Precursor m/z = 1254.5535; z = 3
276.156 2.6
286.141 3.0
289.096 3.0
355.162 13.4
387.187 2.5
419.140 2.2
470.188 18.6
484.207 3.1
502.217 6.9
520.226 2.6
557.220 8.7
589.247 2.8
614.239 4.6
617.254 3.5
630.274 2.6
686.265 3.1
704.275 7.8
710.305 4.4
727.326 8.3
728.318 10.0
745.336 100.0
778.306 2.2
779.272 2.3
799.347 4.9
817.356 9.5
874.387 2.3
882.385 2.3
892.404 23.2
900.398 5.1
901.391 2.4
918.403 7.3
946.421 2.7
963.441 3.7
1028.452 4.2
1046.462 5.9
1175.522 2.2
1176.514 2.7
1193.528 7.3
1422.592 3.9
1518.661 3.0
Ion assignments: y3 276.16, y5 520.23, y7 745.34, y8 892.40, y9 963.44, b3 286.14, b4 387.19, b5 502.22, b6 589.25, b7 704.28, b8 817.36, b9 918.40, b10 1046.46, b11 1193.53, b13 1422.59, y6-18 630.27, y7-18 727.33, y7-17 728.32, y8-18 874.39, y9-17 946.42, b5-18 484.21, b7-18 686.27, b8-18 799.35, b9-18 900.40, b10-18 1028.45, b11-18 1175.52, b11-17 1176.51, b14-17 1518.66, C[+57.0215]Q internal 289.10, PQE internal 355.16, TDSD internal 419.14, PQED internal 470.19, PQEDS internal 557.22, PQEDSG internal 614.24
Likeliest peptide: ADVTDSDLTQFNDIC[+57.0215]QTWSDSLGTQAFPQEDSGI (probable)
PTMs: carbamidomethylation on C15
Chemical formula: C159H237N41O63S
Calculated monoisotopic mass: 3760.6323 Da
Mass error: +1.7 ppm
Matched intensity: 95%
Cleavages seen: 15 of 33
From protein: laccase (SMACR_03641, A0A8S8ZFG7)
Precursor neutral mass: 3760.639 Da
Residues whose order the peaks leave open: A1-V3, N12-D13, I14-Q25, P28-Q29, E30-D31, S32-I34

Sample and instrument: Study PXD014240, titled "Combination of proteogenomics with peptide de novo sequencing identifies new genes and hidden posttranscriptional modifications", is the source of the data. The sample was prepared from Sordaria macrospora. Sample details: strain: R19027 (wild type); genotype: wild type; genome: PRJNA391581; material: mycelium; time: 7 days; medium: BMM liquid medium; method: trypsin digestion, pH 8. Enzymatic digestion was performed using trypsin.